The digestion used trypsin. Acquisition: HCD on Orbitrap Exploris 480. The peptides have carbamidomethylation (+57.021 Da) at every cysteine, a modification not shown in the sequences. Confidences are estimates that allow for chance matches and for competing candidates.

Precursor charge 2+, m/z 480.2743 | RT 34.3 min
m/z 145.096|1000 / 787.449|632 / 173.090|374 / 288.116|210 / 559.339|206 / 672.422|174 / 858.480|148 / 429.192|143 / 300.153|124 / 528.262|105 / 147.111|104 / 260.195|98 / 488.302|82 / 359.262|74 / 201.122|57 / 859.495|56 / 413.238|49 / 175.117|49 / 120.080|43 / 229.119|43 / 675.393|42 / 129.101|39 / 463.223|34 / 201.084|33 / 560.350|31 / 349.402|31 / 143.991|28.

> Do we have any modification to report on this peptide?
No, none.

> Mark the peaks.
y_1-H2O (129.101), a_2 (145.096), y_1 (147.111), b_2 (173.090), internal AE (201.084), y_2 (260.195), b_3 (288.116), internal ADL (300.153), y_3 (359.262), internal LAEV (413.238), internal DLAE (429.192), y_4 (488.302), y_5 (559.339), y_6 (672.422), y_7 (787.449), y_8 (858.480)

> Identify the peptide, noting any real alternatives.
{"TADLAEVLK": "firm"}

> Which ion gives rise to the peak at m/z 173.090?
Identity of m/z 173.090: b_2 - the first 2 residues (TA), charge 1+.

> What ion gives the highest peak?
You are looking at a_2 at m/z 145.096, which corresponds to the first 2 residues (TA), charge 1+, minus CO.

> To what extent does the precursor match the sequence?
The m/z calculates to 480.2740, so the error is +0.6 ppm.